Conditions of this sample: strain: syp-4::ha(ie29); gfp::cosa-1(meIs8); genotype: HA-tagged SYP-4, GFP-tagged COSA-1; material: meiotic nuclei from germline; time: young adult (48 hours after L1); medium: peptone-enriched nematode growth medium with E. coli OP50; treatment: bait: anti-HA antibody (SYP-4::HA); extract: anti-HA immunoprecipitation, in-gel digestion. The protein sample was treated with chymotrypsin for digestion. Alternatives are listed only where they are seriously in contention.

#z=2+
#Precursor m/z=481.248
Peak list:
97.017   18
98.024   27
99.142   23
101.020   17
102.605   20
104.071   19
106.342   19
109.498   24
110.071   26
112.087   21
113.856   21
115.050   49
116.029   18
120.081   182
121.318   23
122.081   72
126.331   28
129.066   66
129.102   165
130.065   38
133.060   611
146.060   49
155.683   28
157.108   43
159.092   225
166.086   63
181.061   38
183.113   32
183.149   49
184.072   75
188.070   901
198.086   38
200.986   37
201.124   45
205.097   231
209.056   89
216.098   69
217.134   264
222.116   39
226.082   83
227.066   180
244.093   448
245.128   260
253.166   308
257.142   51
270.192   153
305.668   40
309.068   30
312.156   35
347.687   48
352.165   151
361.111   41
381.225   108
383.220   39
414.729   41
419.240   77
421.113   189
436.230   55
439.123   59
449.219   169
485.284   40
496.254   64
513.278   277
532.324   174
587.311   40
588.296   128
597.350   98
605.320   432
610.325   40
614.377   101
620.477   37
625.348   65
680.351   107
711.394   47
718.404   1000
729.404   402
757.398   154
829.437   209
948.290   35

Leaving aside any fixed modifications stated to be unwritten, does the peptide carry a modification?
None.

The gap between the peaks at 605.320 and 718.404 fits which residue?
Observed 113.084, residue mass 113.084, matched to leucine or isoleucine (L/I).

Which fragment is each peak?
205.10 (y1), 352.17 (y2), 449.22 (y3), 605.32 (y4), 718.40 (y5), 244.09 (b2), 513.28 (b4), 257.14 (b4++), 610.33 (b5), 305.67 (b5++), 757.40 (b6), 587.31 (y4-H2O), 588.30 (y4-NH3), 829.44 (y6-NH3), 226.08 (b2-H2O), 227.07 (b2-NH3), 496.25 (b4-NH3), 216.10 (a2), 485.28 (a4), 729.40 (a6), 217.13 (int(PF-CO)), 245.13 (int(PF)), 270.19 (int(LR)), 112.09 (immonium R-NH3), 120.08 (immonium F), 159.09 (immonium W)

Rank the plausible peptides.
DQLRPFW
Estimated confidence: firm, 99%

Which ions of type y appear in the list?
y1, y2, y3, y4 and y5.

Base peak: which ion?
m/z 718.404 corresponds to y5, i.e. the last 5 residues (LRPFW), charge 1+.